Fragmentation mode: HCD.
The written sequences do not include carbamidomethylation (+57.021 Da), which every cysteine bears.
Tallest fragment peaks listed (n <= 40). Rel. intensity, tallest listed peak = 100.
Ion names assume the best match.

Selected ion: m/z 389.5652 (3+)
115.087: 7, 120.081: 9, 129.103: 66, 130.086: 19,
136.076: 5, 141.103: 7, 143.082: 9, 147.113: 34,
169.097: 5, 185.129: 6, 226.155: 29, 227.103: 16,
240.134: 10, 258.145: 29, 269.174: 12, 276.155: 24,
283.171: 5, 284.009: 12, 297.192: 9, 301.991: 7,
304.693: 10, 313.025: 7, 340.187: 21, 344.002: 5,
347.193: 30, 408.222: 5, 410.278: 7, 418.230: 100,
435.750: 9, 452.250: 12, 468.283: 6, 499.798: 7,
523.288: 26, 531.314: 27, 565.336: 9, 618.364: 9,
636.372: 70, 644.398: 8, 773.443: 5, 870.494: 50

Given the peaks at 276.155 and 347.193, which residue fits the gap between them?
The distance between the peaks is 71.038, which fits the residue mass of alanine (A), 71.037.

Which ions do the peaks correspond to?
y1 = 147.113 | y2 = 276.155 | y3 = 347.193 | y4 = 418.230 | y5 = 531.314 | y6 = 644.398 | y7 = 773.443 | y8 = 870.494 | y8++ = 435.750 | y9++ = 499.798 | b2 = 169.097 | b3 = 297.192 | b5 = 523.288 | b6 = 636.372 | y1-H2O = 129.103 | y1-NH3 = 130.086 | y2-H2O = 258.145 | b6-H2O = 618.364 | a2 = 141.103 | internal-AA-CO = 115.087 | internal-AA = 143.082 | internal-IA = 185.129 | internal-PK = 226.155 | internal-PE = 227.103 | internal-PEL = 340.187 | internal-PKPE = 452.250 | internal-KPEL = 468.283 | internal-PKPEL = 565.336

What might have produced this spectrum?
APKPELIAAEK
Confidence: secure, 99%
Competing matches: none close

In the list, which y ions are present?
y1, y2, y3, y4, y5, y6, y7, y8 and y9.